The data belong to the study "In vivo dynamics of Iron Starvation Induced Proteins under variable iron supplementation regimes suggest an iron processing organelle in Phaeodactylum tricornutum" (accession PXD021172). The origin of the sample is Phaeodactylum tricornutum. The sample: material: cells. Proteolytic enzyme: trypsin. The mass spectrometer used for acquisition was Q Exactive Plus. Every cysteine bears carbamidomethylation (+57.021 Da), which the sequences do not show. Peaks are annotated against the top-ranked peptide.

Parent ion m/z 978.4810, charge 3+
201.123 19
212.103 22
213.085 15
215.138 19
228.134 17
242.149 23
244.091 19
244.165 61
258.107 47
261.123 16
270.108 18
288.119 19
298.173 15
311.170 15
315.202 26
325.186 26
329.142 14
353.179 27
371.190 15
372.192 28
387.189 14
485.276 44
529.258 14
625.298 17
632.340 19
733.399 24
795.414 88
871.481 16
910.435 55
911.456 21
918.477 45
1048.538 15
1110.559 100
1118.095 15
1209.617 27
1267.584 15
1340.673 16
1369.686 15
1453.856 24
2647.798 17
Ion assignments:
625.298	y(4)
795.414	y(6) +GL
910.435	y(7) +D
1110.559	y(9) +SI
1209.617	y(10) +V
288.119	b(3) +ADT
387.189	b(4) +V
529.258	b(6) +AA
270.108	b(3)-18
242.149	int VAA
Match: ADTVAAPYFNGIFNNEVSIDGLTWYR (good)
Chemical formula: C135H193N33O41 | Theoretical neutral mass: 2932.4032 Da | Precursor error: +6.1 ppm | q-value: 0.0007 | Source protein: Chlorophyll a-b binding protein, chloroplastic (PTTT1_LOCUS50880, A0A8J9TFJ8) | Taxon: Phaeodactylum tricornutum | Precursor neutral mass: 2932.421 Da | Order not shown by the fragments: A1-T3, P7-E16, S18-I19, G21-L22, T23-R26